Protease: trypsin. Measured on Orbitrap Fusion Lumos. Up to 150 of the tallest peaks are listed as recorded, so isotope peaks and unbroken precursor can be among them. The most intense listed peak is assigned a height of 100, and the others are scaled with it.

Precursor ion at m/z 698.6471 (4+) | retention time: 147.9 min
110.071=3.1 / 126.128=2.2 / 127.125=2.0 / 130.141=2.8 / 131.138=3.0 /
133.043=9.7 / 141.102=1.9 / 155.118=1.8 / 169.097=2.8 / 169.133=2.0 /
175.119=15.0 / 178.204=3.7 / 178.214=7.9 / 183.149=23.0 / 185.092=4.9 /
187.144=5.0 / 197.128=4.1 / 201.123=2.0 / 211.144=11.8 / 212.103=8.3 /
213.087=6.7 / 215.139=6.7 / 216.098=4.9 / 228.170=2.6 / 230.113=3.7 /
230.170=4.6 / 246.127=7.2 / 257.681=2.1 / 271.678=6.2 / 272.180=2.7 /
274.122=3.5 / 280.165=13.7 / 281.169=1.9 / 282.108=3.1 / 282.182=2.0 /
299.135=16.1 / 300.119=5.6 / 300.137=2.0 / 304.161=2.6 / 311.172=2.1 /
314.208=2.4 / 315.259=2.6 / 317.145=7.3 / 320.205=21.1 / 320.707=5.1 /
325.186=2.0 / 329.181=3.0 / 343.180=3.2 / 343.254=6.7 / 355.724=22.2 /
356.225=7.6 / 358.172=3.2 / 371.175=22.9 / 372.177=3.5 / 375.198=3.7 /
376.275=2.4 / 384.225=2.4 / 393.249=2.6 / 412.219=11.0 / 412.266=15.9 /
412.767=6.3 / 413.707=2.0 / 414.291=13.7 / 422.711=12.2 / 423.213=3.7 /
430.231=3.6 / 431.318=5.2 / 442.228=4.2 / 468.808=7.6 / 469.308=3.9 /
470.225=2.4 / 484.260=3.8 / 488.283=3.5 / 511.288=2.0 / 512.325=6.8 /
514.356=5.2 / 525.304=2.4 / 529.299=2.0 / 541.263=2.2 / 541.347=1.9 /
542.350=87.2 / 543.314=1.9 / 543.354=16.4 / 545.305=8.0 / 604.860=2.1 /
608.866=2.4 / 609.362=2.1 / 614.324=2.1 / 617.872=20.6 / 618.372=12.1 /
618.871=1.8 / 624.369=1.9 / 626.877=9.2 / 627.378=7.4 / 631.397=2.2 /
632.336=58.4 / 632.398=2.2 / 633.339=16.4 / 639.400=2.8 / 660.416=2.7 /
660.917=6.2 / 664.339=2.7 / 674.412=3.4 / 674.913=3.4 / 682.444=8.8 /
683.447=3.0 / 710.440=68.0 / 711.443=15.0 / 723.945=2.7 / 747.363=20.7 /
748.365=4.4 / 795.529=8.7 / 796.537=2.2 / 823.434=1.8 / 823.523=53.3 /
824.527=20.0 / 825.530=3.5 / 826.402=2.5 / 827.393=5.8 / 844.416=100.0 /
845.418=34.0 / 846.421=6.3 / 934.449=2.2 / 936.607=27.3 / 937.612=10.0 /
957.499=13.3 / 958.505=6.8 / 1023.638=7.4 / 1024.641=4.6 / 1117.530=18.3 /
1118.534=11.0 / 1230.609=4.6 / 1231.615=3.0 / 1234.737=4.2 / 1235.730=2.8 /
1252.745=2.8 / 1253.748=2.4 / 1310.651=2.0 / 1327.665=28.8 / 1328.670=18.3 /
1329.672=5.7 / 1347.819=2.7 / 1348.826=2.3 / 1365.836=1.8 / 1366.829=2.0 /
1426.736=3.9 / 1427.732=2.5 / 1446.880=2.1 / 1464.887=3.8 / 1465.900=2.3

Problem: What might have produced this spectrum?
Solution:
1. [TMT6plex]-LAQPAILSQTIVPIC[Carbamidomethyl]LPDSGLAER (99%)

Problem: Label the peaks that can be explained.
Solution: 844.416 [y8] | 542.350 [b3] | 710.440 [b5] | 632.336 [y6] | 823.523 [b6] | 845.418 [y8 13C] | 1327.665 [y12] | 936.607 [b7] | 183.149 [internal PI-CO] | 371.175 [internal PIC[Carbamidomethyl]] | 747.363 [y7] | 824.527 [b6 13C] | 1117.530 [y10] | 1328.670 [y12 13C] | 633.339 [y6 13C] | 543.354 [b3 13C] | 299.135 [internal SQT-H2O] | 711.443 [b5 13C] | 175.119 [y1] | 414.291 [b2] | 957.499 [y9] | 422.711 [y8++] | 211.144 [internal PI] | 1118.534 [y10 13C] | 937.612 [b7 13C] | 133.043 [immonium C(cam)] | 682.444 [a5] | 795.529 [a6] | 212.103 [internal QT-H2O] | 545.305 [y5] | 1023.638 [b8] | 317.145 [internal SQT] | 246.127 [internal IC[Carbamidomethyl]-CO] | 958.505 [y9 13C] | 343.254 [b1] | 215.139 [internal TI] | 213.087 [internal PD] | 846.421 [y8 13C2] | 827.393 [y8-NH3] | 1329.672 [y12 13C2] | 300.119 [internal PDS] | 514.356 [a3] | 187.144 [internal TI-CO] | 216.098 [internal SQ] | 185.092 [internal PD-CO] | 1230.609 [y11] | 230.170 [cleaved tag] | 1024.641 [b8 13C] | 748.365 [y7 13C] | 1234.737 [b10-H2O] | 197.128 [internal VP] | 1426.736 [y13] | 484.260 [internal PIC[Carbamidomethyl]L] | 1464.887 [b12] | 423.213 [y8++ 13C] | 230.113 [internal QT] | 375.198 [y3] | 430.231 [internal LSQT] | 372.177 [internal PIC[Carbamidomethyl] 13C] | 825.530 [b6 13C2] | 488.283 [y4] | 274.122 [internal IC[Carbamidomethyl]] | 358.172 [y3-NH3] | 282.108 [internal PDS-H2O] | 131.138 [tag reporter] | 329.181 [internal LSQ] | 683.447 [a5 13C] | 1231.615 [y11 13C] | 1252.745 [b10] | 169.097 [internal PA] | 130.141 [tag reporter] | 639.400 [b4] | 1235.730 [b10-H2O 13C] | 664.339 [y12++] | 1347.819 [b11-H2O] | 315.259 [a1] | 304.161 [y2] | 1427.732 [y13 13C] | 826.402 [y8-H2O] | 314.208 [internal ILS] | 1253.748 [b10 13C] | 470.225 [internal PDSGL] | 1348.826 [b11-H2O 13C] | 1465.900 [b12 13C] | 126.128 [tag reporter] | 541.263 [internal PDSGLA] | 796.537 [a6 13C] | 614.324 [y6-H2O] | 311.172 [internal LSQ-H2O] | 1446.880 [b12-H2O] | 127.125 [tag reporter] | 169.133 [internal VP-CO] | 282.182 [internal PAI] | 1310.651 [y12-NH3] | 413.707 [y8-H2O++] | 201.123 [internal LS] | 300.137 [internal SQT-H2O 13C] | 1366.829 [b11 13C] | 141.102 [internal PA-CO] | 1365.836 [b11]